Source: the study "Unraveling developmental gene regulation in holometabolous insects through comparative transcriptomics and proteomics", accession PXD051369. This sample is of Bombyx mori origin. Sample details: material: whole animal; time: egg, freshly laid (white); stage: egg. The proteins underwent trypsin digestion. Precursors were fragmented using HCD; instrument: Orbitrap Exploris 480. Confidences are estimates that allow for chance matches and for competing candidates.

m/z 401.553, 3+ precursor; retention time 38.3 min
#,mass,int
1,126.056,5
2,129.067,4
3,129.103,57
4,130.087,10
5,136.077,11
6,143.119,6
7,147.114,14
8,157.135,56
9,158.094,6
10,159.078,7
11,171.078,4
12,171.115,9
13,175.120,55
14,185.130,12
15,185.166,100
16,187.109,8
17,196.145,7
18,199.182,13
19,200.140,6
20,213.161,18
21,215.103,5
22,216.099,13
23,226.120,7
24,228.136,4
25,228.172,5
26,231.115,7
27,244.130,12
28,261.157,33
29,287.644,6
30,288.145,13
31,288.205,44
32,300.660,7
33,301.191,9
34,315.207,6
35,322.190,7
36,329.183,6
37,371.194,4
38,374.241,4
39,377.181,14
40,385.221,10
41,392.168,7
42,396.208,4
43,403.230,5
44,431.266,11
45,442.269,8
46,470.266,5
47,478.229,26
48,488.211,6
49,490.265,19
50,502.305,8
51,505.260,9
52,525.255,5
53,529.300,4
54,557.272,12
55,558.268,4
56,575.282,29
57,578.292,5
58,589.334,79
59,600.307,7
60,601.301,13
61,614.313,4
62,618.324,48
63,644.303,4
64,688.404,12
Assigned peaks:
158.094  y1-NH3
175.120  y1
228.172  b2
288.145  y5^2+
377.181  y3
442.269  b4
478.229  y4
557.272  y5-H2O
575.282  y5
644.303  y6-H2O
Candidate: VKVDVSPTSDR
Chance of being right: 0.99
Modifications: none
Calculated monoisotopic mass: 1201.6303 Da
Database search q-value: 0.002
Source protein: Aconitate hydratase, mitochondrial (A0A8R1WL36)
Position in protein: 560-570
Stretches of unproven order: V1-K2, V3-D4, V5-S6, S9-D10
Likely interfering peptide: LVSAGINK, 2+, precursor 401.25. Ions: y1 147.114, b2 213.161, y2 261.157, y3 374.241, y4 431.266, y5 502.305, y6 589.334, y7 688.404